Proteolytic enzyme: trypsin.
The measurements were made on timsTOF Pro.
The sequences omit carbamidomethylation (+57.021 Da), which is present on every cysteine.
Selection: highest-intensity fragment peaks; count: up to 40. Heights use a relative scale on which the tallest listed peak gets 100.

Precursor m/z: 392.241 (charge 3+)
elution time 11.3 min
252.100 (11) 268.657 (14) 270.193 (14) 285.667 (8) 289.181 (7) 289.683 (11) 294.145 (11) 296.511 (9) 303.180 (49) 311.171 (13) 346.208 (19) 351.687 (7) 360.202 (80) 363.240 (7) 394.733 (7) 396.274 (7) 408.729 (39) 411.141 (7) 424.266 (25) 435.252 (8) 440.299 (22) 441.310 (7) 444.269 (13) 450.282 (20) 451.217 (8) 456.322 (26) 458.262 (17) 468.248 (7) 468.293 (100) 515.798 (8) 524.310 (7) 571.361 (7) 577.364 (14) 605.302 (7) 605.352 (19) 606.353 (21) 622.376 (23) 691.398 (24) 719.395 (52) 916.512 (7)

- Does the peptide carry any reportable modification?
  No modifications to list.

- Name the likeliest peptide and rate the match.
  RLPTHNPVIK [99%]

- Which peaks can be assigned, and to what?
  468.293 [b4] | 360.202 [b6²⁺] | 719.395 [b6] | 303.180 [b5²⁺] | 408.729 [b7²⁺] | 456.322 [y4] | 691.398 [a6] | 440.299 [a4] | 450.282 [b4-H2O] | 605.352 [b5] | 458.262 [b8²⁺] | 270.193 [b2] | 311.171 [internal NPV] | 351.687 [b6-NH3²⁺]

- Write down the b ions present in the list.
  b2, b4, b5, b6, b7 and b8.

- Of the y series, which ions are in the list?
  y4.

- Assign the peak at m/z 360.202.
  The identity of the m/z 360.202 peak is b6²⁺: the first 6 residues (RLPTHN), charge 2+.

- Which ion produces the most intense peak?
  The ion observed at m/z 468.293 is b4. It represents the first 4 residues (RLPT), charge 1+.